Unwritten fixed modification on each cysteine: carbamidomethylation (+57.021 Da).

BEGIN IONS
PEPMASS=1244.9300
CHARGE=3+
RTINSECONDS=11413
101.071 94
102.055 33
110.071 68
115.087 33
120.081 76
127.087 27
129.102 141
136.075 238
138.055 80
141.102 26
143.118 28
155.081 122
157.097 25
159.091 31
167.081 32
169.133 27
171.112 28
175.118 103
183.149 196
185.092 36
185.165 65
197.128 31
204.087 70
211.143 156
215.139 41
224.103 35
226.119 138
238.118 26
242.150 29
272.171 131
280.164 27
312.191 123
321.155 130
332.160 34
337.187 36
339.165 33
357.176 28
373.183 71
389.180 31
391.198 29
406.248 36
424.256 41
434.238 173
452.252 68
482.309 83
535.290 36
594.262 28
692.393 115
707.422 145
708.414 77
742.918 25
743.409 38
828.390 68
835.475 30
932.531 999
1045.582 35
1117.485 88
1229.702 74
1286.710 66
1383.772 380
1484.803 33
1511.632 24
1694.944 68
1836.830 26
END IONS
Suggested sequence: GSYSYVAAGSSGN(deam)DYDLMAQPITPGPSIPGAPQPIPR
Reliability: uncertain, 50%
Close rivals: GSYSYVAAGSSGNDYDLMAQ(deam)PITPGPSIPGAPQPIPR (outside chance, 25%); GSYSYVAAGSSGNDYDLMAQPITPGPSIPGAPQPIPR as its M+1 isotope (outside chance, 10%)
Protein: Lysine-specific histone demethylase 1A (KDM1A, O60341)
Location: 759-795
Protein's organism: Homo sapiens
Observed mass: 3731.768 Da
Peak identities for the leading candidate:
| m/z | ion |
|---|---|
| 175.118 | y_1 |
| 272.171 | y_2 |
| 482.309 | y_4 |
| 707.422 | y_6 |
| 835.475 | y_8 |
| 932.531 | y_9 |
| 1229.702 | y_12 |
| 1286.710 | y_13 |
| 1383.772 | y_14 |
| 692.393 | y_14^2 |
| 1484.803 | y_15 |
| 742.918 | y_15^2 |
| 1694.944 | y_17 |
| 127.087 | PG-CO internal |
| 143.118 | VA-CO internal |
| 155.081 | PG internal |
| 157.097 | PS-CO internal |
| 167.081 | PS-H2O internal |
| 171.112 | VA internal |
| 183.149 | PI-CO internal |
| 185.092 | PS internal |
| 197.128 | IT-H2O internal |
| 211.143 | PI internal |
| 215.139 | IT internal |
| 226.119 | QP internal |
| 242.150 | VAA internal |
| 312.191 | PIT internal |
| 339.165 | PGPS internal |
| 452.252 | PGPSI internal |
| 101.071 | immonium Q |
| 136.075 | immonium Y |

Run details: Species sampled: Homo sapiens. Sample conditions: material: peripheral blood mononuclear cells; treatment: inflammatory stimulation; extract: nuclear proteins; method: Q Exactive LC-MS/MS. The protein sample was treated with trypsin for digestion. For these spectra the fragmentation method was HCD.